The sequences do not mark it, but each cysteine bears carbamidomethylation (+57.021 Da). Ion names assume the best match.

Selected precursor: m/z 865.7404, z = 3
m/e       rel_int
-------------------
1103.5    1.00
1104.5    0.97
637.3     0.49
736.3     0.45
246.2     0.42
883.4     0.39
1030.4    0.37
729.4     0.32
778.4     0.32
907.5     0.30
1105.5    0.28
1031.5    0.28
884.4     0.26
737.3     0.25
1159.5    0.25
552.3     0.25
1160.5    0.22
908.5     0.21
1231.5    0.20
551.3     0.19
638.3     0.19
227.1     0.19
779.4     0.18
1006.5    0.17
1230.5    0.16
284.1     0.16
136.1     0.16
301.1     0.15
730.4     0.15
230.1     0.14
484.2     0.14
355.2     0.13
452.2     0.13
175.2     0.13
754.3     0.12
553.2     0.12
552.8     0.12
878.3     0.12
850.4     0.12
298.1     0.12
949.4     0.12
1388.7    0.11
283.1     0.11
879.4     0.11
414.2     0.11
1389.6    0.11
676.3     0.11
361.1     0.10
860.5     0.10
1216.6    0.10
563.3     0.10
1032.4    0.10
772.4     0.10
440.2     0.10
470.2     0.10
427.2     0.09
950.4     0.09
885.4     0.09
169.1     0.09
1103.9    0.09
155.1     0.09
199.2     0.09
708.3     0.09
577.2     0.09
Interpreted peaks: {"175.2": "y_1", "246.2": "y_2", "361.1": "y_3", "637.3": "y_5", "736.3": "y_6", "883.4": "y_7", "1030.4": "y_8", "1159.5": "y_9", "1230.5": "y_10", "230.1": "b_2", "772.4": "b_8", "440.2": "b_5-NH3", "754.3": "b_8-H2O", "907.5": "a_9", "136.1": "immonium Y", "638.3": "y_5 iso1", "737.3": "y_6 iso1", "884.4": "y_7 iso1", "1031.5": "y_8 iso1", "1160.5": "y_9 iso1"}
Best match: TQGIGDTVYFGPEAEFFVFEDAR, confident
PTMs: none
Formula: C120H167N27O38
Theoretical neutral mass: 2594.1965 Da
Mass error: +1.1 ppm
Explained intensity: 38%
Bonds covered: 11 of 22
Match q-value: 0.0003
Observed mass: 2594.199 Da

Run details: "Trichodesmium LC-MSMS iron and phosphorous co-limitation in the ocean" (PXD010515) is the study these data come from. The sample was sourced from Trichodesmium erythraeum IMS101. Conditions of this sample: strain: IMS101. For digestion, trypsin was used. Run on Orbitrap Fusion. Fragments were measured at unit resolution, so match them within 0.5 m/z.